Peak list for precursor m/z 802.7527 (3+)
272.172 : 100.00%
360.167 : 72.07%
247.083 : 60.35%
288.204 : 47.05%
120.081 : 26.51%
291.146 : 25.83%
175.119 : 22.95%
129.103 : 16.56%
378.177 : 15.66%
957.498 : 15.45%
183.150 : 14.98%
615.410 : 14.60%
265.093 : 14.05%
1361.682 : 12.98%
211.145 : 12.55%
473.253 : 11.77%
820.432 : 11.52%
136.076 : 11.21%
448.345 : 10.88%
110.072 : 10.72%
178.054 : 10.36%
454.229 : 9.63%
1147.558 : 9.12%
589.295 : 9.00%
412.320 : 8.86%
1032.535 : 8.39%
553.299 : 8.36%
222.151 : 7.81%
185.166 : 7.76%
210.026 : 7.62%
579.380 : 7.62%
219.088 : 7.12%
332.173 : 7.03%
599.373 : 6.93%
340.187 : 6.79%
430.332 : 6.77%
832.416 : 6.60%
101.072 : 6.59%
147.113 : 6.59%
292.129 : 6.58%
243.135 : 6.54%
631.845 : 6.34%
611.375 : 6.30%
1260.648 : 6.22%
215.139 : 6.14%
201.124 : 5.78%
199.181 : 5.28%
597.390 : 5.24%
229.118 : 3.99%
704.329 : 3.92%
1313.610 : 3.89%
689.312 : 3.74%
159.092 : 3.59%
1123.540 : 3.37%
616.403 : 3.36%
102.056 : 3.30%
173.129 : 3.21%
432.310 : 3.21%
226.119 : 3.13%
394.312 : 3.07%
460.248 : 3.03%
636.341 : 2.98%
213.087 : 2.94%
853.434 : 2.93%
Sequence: QHIIPLENVTIDSIKDEGDLR as its M+1 isotope
Match confidence: 55%
Other candidates: Q(+0.98)HIIPLENVTIDSIKDEGDLR (prob. 20%); QHIIPLEN(+0.98)VTIDSIKDEGDLR (prob. 10%)
Protein: Pleckstrin homology domain-containing family F member 2 (PLEKHF2, Q9H8W4) | Residues: 77-97 | Protein's organism: Homo sapiens
Annotation (first sequence): 101.072 a1+, 102.056 imm(E), 110.072 imm(H), 175.119 y1+, 288.204 y2+, 340.187 PLE internal, 454.229 PLEN internal, 460.248 y4+, 553.299 PLENV internal, 589.295 y5+, 704.329 y6+, 832.416 y7+, 957.498 y17++, 1032.535 y9+, 1147.558 y10+, 1260.648 y11+, 1361.682 y12+

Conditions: The analysed material came from Homo sapiens. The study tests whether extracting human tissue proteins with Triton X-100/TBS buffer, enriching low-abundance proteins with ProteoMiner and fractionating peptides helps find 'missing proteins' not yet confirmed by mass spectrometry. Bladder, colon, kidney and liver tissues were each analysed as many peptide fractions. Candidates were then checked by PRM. The sample: material: colon tissue; method: LC-MS/MS, Q Exactive HF. The enzyme used for digestion was trypsin. Tandem mass spectra were obtained by HCD.